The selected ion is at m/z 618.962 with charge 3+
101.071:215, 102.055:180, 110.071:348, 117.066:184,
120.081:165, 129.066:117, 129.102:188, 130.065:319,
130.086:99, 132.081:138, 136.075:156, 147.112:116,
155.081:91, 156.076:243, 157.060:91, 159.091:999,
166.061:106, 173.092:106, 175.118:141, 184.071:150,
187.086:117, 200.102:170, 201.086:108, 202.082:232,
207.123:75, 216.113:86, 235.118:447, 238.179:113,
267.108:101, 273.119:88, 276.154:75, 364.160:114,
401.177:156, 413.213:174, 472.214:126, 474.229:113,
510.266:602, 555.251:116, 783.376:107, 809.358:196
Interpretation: [+57.0215]-SGAQATWAELSWPHEK, fair, 75%
Measured neutral mass: 1853.864 Da
Peak assignments:
101.071:215 = immonium Q, 102.055:180 = immonium E, 110.071:348 = immonium H, 117.066:184 = a1,
120.081:165 = unknown, 129.066:117 = internal-GA, 129.102:188 = y1-H2O, 130.065:319 = unknown,
130.086:99 = y1-NH3, 132.081:138 = unknown, 136.075:156 = unknown, 147.112:116 = y1,
155.081:91 = internal-AT-H2O, 156.076:243 = unknown, 157.060:91 = unknown, 159.091:999 = immonium W,
166.061:106 = unknown, 173.092:106 = internal-AT, 175.118:141 = unknown, 184.071:150 = b2-H2O,
187.086:117 = unknown, 200.102:170 = internal-AQ, 201.086:108 = internal-AE, 202.082:232 = b2,
207.123:75 = internal-PH-CO, 216.113:86 = unknown, 235.118:447 = internal-PH, 238.179:113 = unknown,
267.108:101 = internal-HE, 273.119:88 = b3, 276.154:75 = y2, 364.160:114 = internal-PHE,
401.177:156 = b4, 413.213:174 = y3, 472.214:126 = b5, 474.229:113 = unknown,
510.266:602 = y4, 555.251:116 = b6-H2O, 783.376:107 = y6, 809.358:196 = unknown

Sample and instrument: Taxonomy: Rattus norvegicus. Recorded for this sample: method: nanoLC-MS/MS, data-dependent acquisition, label-free. Protease: trypsin.